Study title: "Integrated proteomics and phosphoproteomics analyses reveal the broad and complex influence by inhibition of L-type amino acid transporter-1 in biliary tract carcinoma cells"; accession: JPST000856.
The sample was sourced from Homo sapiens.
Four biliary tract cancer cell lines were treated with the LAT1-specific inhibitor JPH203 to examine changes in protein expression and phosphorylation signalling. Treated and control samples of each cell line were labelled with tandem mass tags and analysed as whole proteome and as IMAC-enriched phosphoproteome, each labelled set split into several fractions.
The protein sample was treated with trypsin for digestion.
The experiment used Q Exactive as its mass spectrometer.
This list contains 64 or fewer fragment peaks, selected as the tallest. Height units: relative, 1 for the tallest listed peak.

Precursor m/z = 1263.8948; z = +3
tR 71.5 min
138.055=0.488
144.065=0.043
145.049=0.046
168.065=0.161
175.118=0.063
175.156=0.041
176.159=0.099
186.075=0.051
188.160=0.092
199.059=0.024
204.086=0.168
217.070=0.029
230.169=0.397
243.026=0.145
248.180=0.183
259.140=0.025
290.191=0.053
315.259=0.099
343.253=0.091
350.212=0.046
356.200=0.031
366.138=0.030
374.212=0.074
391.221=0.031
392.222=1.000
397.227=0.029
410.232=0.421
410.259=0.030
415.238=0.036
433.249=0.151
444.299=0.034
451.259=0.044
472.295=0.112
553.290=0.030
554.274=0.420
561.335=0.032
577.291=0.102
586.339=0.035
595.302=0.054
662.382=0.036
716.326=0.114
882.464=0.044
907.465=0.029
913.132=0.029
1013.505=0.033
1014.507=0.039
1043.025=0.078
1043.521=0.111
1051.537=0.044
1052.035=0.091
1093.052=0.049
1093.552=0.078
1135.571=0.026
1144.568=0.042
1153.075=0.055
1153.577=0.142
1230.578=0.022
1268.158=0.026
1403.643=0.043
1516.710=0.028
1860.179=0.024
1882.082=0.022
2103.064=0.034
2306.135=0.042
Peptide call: [TMT6plex]-LENLSSSEMGYTATLTR carrying about 1687 Da of N-glycan of unsettled composition, taking the precursor as the M+1 isotope peak
Probability: 90%
Observed mass: 3788.663 Da
Labelled peaks:
175.118  y1
561.335  y5
662.382  y6
882.464  y8
1013.505  y9
1403.643  y13
343.253  b1
472.295  b2
586.339  b3
259.140  y2-NH3
315.259  a1
444.299  a2
138.055  oxonium HexNAc fragment
144.065  oxonium HexNAc fragment
168.065  oxonium HexNAc-2H2O
186.075  oxonium HexNAc-H2O
204.086  oxonium HexNAc
366.138  oxonium HexHexNAc
1051.537  Y0^2+
1153.075  Y1^2+
230.169  intact tag
1014.507  y9 isotope
1052.035  Y0^2+ isotope
1153.577  Y1^2+ isotope